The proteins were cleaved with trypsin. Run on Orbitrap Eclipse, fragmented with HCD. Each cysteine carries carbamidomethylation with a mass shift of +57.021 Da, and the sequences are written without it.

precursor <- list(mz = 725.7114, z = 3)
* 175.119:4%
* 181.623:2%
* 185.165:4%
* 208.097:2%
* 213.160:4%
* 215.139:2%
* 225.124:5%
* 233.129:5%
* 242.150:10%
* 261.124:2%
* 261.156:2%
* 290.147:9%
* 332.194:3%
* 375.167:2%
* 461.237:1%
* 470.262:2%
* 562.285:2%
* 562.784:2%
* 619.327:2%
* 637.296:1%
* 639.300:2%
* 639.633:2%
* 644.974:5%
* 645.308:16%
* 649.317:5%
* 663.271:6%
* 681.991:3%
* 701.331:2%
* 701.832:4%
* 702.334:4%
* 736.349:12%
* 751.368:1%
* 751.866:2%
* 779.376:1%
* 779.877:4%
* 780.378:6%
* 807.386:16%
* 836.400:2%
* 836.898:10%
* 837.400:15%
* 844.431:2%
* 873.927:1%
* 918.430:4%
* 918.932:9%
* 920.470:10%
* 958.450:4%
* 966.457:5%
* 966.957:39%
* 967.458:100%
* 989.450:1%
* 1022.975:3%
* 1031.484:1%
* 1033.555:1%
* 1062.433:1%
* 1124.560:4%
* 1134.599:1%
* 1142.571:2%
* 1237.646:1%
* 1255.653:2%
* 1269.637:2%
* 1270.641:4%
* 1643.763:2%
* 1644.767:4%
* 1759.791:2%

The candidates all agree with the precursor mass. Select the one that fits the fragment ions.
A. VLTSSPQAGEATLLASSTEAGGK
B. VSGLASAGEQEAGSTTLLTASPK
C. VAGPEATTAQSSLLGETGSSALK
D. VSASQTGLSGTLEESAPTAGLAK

VLTSSPQAGEATLLASSTEAGGK (A).

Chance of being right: 99%
Explained peaks: 185.165 [a2], 213.160 [b2], 261.156 [y3], 332.194 [y4], 461.237 [y5], 470.262 [b5-H2O], 562.285 [y6], 649.317 [y7], 736.349 [y8], 807.386 [y9], 844.431 [y18(2+)], 920.470 [y10], 1033.555 [y11], 1124.560 [b12-H2O], 1134.599 [y12], 1142.571 [b12], 1237.646 [b13-H2O], 1255.653 [b13]